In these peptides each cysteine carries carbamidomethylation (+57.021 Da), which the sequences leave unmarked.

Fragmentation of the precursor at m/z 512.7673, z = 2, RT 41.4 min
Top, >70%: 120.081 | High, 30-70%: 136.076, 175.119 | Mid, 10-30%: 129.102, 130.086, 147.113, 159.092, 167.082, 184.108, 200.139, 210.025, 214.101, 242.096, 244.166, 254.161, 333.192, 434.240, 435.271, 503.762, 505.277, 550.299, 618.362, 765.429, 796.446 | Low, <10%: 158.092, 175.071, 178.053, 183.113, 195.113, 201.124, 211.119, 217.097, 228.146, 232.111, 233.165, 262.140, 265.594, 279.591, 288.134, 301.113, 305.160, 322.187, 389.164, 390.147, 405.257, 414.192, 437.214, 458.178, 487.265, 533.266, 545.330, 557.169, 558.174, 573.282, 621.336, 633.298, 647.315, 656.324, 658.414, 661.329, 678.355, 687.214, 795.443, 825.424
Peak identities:
m/z 120.081: imm(F)
m/z 129.102: y1-18
m/z 130.086: y1-17
m/z 147.113: y1
m/z 159.092: imm(W)
m/z 232.111: a2
m/z 242.096: b2-18
m/z 333.192: y2
m/z 389.164: b3-18
m/z 390.147: b3-17
m/z 434.240: y3
m/z 487.265: y4-18
m/z 503.762: precursor-18^2+
m/z 505.277: y4
m/z 573.282: b5-18
m/z 618.362: y5
m/z 765.429: y6
Possible sequences:
1) QMFLATWK - 99%
Species: Homo sapiens
Measured neutral mass: 1023.520 Da
Order not shown by the fragments: Q1-M2
Likely also present: EAFQLFDR (2+), giving y1 175.119, y3 437.214, y4 550.299, y5 678.355, y6 825.424

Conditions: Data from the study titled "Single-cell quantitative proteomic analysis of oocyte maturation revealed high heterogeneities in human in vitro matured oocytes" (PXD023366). Sample origin: Homo sapiens. Conditions of this sample: material: oocyte (single cell); time: germinal vesicle stage; treatment: none (immature). Protease used: trypsin. Mass spectrometer Q Exactive HF, fragmentation HCD.